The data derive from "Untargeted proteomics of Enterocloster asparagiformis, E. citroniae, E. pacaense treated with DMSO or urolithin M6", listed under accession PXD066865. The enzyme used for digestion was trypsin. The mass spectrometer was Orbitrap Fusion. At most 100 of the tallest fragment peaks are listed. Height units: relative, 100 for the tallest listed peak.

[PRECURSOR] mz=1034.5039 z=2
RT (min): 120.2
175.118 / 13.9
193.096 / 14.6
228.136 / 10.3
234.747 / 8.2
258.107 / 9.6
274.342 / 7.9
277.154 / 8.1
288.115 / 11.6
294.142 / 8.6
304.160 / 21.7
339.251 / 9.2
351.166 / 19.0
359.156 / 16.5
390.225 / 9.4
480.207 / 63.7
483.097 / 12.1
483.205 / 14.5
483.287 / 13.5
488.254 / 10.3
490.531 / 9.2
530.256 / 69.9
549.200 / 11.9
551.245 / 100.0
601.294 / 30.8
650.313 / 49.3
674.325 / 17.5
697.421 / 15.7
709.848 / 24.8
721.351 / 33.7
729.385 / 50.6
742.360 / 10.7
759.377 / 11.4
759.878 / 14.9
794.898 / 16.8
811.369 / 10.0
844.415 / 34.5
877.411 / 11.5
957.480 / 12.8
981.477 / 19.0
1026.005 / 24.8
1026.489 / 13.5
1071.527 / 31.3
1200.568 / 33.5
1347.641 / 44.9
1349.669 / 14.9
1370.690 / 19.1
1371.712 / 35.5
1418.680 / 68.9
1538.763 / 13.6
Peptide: not identified